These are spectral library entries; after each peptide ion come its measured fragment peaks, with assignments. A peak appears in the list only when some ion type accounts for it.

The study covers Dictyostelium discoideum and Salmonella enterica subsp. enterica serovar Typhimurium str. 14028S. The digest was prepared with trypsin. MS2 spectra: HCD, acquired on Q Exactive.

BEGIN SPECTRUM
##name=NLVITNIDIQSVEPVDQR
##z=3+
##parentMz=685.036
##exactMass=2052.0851
       m/z  Intensity        ion
--------------------------------
   101.071        999 immonium Q
   102.055        717 immonium E
   159.112       1061 internal SV-CO
   175.118       1597         y1
   185.164        384 internal LV-CO
   187.107        399 internal SV
   197.128        387 internal PV
   198.086        762 internal TN-H2O
   200.139       7607         a2
   201.122       1191 internal ID-CO
   213.159        674 internal LV
   215.138        373 internal IT
   216.097       1519 internal TN
   228.133       5933         b2
   229.117       1018 internal ID
   242.149        950 internal IQ
   244.091        753 internal DQ
   286.148        768     y2-NH3
   299.207        745         a3
   303.176       9995         y2
   307.665       1153      y5 2+
   311.170        412 internal ITN-H2O
   312.153        430 internal PVD
   327.201       5981         b3
   329.180        983 internal ITN
   343.159        761 internal NID
   418.202       1115         y3
   428.249        895 internal VITN
   440.284        988         b4
   444.208       1868 internal TNID
   517.269       1191         y4
   520.259        882  y9-H2O 2+
   541.329        397         b5
   614.323      10000         y5
   637.361        847     b6-H2O
   638.348        408     b6-NH3
   655.368        401         b6
   725.352       1010     y6-H2O
   743.364       4673         y6
   768.455        766         b7
   842.433       2003         y7
   883.478        918         b8
   929.466       4031         y8
  1057.525       1456         y9
END SPECTRUM
Assignment confidence: confident

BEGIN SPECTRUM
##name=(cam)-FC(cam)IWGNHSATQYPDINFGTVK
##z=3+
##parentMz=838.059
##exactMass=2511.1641
       m/z  Intensity        ion
--------------------------------
   101.071        840 immonium Q
   110.071        901 immonium H
   120.081       1276 immonium F
   129.102        863     y1-H2O
   130.086        602     y1-NH3
   133.042        602 immonium C(cam)
   136.075       3721 immonium Y
   147.112        833         y1
   177.102      10000         a1
   213.086       1187 internal PD
   230.112        793 internal TQ
   337.131       2108         a2
   365.127       3997         b2
   404.246        789         y4
   440.212        709 internal PDIN
   478.211       1658         b3
   495.765       2576      y9 2+
   521.219        494  b8-H2O 2+
   551.316       1436         y5
   565.741        652      b9 2+
   577.293        477     y10 2+
   607.263       1108 b10-H2O 2+
   616.267        530     b10 2+
   665.366       1453         y6
   671.290        501 b11-H2O 2+
   778.444       2194         y7
   893.468       1218         y8
   972.495        586     y9-H2O
   990.521       8867         y9
  1009.456        723 y18-NH3 2+
  1017.983        784     y18 2+
  1018.487       1562 y18 2+ isotope
  1074.512        762     y19 2+
  1075.017       1143 y19 2+ isotope
  1130.474        485         b9
  1153.578       1576        y10
  1213.505        584    b10-H2O
  1264.601        466    y11-NH3
  1359.566        534        b11
  1382.672        685        y12
END SPECTRUM
Assignment confidence: probable

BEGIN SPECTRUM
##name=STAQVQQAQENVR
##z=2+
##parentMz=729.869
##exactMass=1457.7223
       m/z  Intensity        ion
--------------------------------
   101.071        456 immonium Q
   171.076        605     b2-H2O
   175.118       2732         y1
   189.086       1763         b2
   200.102       2416 internal AQ
   228.135        593 internal QV
   242.113        687     b3-H2O
   274.187        547         y2
   370.171        547     b4-H2O
   388.181       2322         b4
   388.229        728         y3
   517.271        608         y4
   591.303        808 y10-H2O 2+
   645.326       2539         y5
   716.365       3684         y6
   844.425       4189         y7
   955.452       1659     y8-NH3
   972.483      10000         y8
  1071.554       4233         y9
  1199.607        598        y10
END SPECTRUM
Assignment confidence: confident

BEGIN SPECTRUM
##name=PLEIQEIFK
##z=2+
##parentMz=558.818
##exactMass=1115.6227
       m/z  Intensity        ion
--------------------------------
   101.071        327 immonium Q
   102.055       2021 immonium E
   120.080       3894 immonium F
   129.102       2166     y1-H2O
   130.085       1412     y1-NH3
   147.112       3162         y1
   183.148      10000         a2
   211.143       3782         b2
   215.138       1185 internal LE-CO
   242.149        463 internal IQ
   243.131       1516 internal LE
   258.107       1177 internal QE
   294.181       1982         y2
   340.184       1909         b3
   353.182        733 internal EIQ-H2O
   371.190       1940 internal EIQ
   407.262        889         y3
   453.267        306         b4
   500.231       1711 internal EIQE
   536.302        886         y4
   647.335        392     y5-NH3
   664.357       1107         y5
   710.362        923         b6
   777.445       1987         y6
   906.487       4839         y7
  1019.572       3665         y8
END SPECTRUM
Assignment confidence: confident